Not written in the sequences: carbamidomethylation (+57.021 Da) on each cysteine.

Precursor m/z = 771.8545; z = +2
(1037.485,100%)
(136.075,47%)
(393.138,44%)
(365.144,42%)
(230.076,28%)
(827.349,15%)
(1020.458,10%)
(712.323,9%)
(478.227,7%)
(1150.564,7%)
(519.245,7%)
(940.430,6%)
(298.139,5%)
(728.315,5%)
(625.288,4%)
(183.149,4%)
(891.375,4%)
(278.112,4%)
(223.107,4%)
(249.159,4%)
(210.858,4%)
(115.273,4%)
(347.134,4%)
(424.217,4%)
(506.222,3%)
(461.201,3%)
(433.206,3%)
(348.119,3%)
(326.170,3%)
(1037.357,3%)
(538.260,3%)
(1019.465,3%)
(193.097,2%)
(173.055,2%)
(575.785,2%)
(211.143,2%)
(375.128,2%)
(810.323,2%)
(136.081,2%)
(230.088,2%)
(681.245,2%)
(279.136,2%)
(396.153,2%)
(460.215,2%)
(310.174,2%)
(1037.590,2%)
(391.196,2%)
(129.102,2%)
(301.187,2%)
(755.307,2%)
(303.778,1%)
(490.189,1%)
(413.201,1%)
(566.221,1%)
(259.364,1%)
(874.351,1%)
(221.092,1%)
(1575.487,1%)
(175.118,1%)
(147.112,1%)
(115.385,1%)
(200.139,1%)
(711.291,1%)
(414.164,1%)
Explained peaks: y1 +K (147.112), y2 +Y (310.174), y3 +N (424.217), y4 +N (538.260), y5 +S (625.288), y6 +S (712.323), y7 +D (827.349), y8 +I (940.430), y9 +P (1037.485), y9^2 (519.245), y10 +I (1150.564), y10^2 (575.785), b2 +DG (173.055), b3 +G (230.076), b4 +Y (393.138), b5 +I (506.222), y1-H2O (129.102), y7-NH3 (810.323), y9-H2O (1019.465), y9-NH3 (1020.458), b4-H2O (375.128), a4 (365.144), a5 (478.227), int. IP-CO (183.149), int. GY-CO (193.097), int. IP (211.143), int. GY (221.092), int. NY (278.112), int. PID (326.170), int. GGYI (391.196), int. PIDS (413.201), Y immonium (136.075)
First choice: DGGYIPIDSSNNYK [99%]
Mods: none
Chemical formula: C67H99N17O25
Calculated monoisotopic mass: 1541.6998 Da
Intensity explained: 83%
Bond coverage: 12 of 13
Precursor neutral mass: 1541.694 Da
Stretches of unproven order: D1-G2

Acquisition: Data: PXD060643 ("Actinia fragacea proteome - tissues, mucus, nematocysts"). This sample is of Actinia fragacea origin. Digestion: trypsin. Measured on Q Exactive HF (HCD).